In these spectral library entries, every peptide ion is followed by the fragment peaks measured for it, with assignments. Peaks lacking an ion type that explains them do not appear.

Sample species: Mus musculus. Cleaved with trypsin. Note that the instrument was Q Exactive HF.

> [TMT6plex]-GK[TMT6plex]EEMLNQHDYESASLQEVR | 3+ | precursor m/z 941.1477
101.071 | 13 (immonium Q); 110.072 | 100 (immonium H); 158.093 | 15 (y(1)-NH3); 175.119 | 63 (y(1));
230.170 | 58 (cleaved tag); 253.093 | 33 (internal HD); 257.161 | 12 (y(2)-NH3); 258.109 | 9 (internal QE);
274.188 | 69 (y(2)); 387.250 | 15 (b(3) 2+); 403.230 | 9 (y(3)); 451.771 | 66 (b(4) 2+);
517.292 | 49 (b(5) 2+); 531.289 | 10 (y(4)); 573.834 | 30 (b(6) 2+); 630.856 | 70 (b(7) 2+);
644.374 | 11 (y(5)); 644.451 | 9 (b(2)); 694.885 | 46 (b(8) 2+); 731.405 | 21 (y(6));
745.499 | 8 (a(3)); 763.418 | 10 (b(9) 2+); 773.494 | 16 (b(3)); 802.443 | 22 (y(7));
812.416 | 19 (b(10)-NH3 2+); 820.929 | 43 (b(10) 2+); 874.541 | 14 (a(4)); 889.475 | 63 (y(8));
902.539 | 34 (b(4)); 1000.509 | 7 (y(9)-H2O); 1001.500 | 8 (y(9)-NH3); 1005.583 | 15 (a(5));
1018.518 | 36 (y(9)); 1033.577 | 27 (b(5)); 1118.669 | 9 (a(6)); 1146.666 | 13 (b(6));
1181.581 | 78 (y(10)); 1260.705 | 32 (b(7)); 1279.589 | 8 (y(11)-NH3); 1296.608 | 56 (y(11));
1388.761 | 14 (b(8)); 1433.667 | 19 (y(12))
Probability correct: 0.99

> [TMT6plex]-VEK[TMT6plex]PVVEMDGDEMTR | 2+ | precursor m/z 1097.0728
112.087 | 4 (immonium R-NH3); 158.093 | 7 (y(1)-NH3); 175.119 | 27 (y(1)); 197.129 | 3 (internal PV);
230.170 | 100 (cleaved tag); 233.095 | 2 (internal MT); 259.140 | 11 (y(2)-NH3); 276.167 | 4 (y(2));
301.244 | 16 (a(1)); 302.098 | 5 (internal GDE); 329.239 | 18 (b(1)); 390.181 | 4 (y(3)-NH3);
407.207 | 15 (y(3)); 430.287 | 7 (a(2)); 458.282 | 24 (b(2)); 487.309 | 6 (internal EK[TMT6plex]);
518.240 | 6 (y(4)-H2O); 536.251 | 57 (y(4)); 620.390 | 6 (b(7) 2+); 634.251 | 2 (y(5)-NH3);
691.274 | 3 (y(6)-NH3); 708.299 | 75 (y(6)); 743.423 | 6 (b(9) 2+); 787.546 | 17 (a(3));
815.540 | 23 (b(3)); 823.327 | 3 (y(7)); 829.449 | 11 (b(11) 2+); 868.430 | 3 (y(13) 2+);
868.935 | 4 (y(13) 2+ 13C); 893.970 | 5 (b(12) 2+); 912.597 | 3 (b(4)); 954.367 | 9 (y(8));
983.669 | 5 (a(5)); 1011.663 | 7 (b(5)); 1083.412 | 4 (y(9)); 1088.564 | 4 (precursor-NH3 2+);
1110.731 | 6 (b(6)); 1182.475 | 3 (y(10)); 1239.768 | 4 (b(7)); 1378.601 | 17 (y(12));
1485.842 | 8 (b(9)); 1657.892 | 3 (b(11))
Probability correct: 0.99

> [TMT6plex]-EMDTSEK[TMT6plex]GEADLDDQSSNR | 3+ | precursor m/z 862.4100
112.088 | 8 (immonium R-NH3); 158.093 | 9 (y(1)-NH3); 175.119 | 34 (y(1)); 230.170 | 100 (cleaved tag);
272.136 | 11 (y(2)-NH3); 289.162 | 7 (y(2)); 331.218 | 20 (a(1)); 359.213 | 33 (b(1));
376.194 | 6 (y(3)); 462.258 | 5 (a(2)); 463.227 | 8 (y(4)); 490.254 | 13 (b(2));
573.274 | 14 (y(5)-H2O); 574.259 | 19 (y(5)-NH3); 591.286 | 82 (y(5)); 605.281 | 67 (b(3));
640.335 | 12 (b(7) 2+); 668.844 | 5 (b(8) 2+); 689.287 | 4 (y(6)-NH3); 706.313 | 66 (y(6));
733.367 | 21 (b(9) 2+); 768.886 | 11 (b(10) 2+); 793.364 | 7 (b(5)); 817.392 | 5 (b(11)-H2O 2+);
821.339 | 7 (y(7)); 826.400 | 44 (b(11) 2+); 832.409 | 6 (y(13) 2+); 856.733 | 5 (precursor-NH3 3+);
894.407 | 6 (a(6)); 922.406 | 15 (b(6)); 934.424 | 44 (y(8)); 940.453 | 25 (b(13) 2+);
990.970 | 13 (y(16) 2+); 997.969 | 23 (b(14) 2+); 1049.446 | 7 (y(9)); 1114.004 | 5 (y(18) 2+);
1120.490 | 13 (y(10)); 1306.550 | 16 (y(12))
Probability correct: 0.99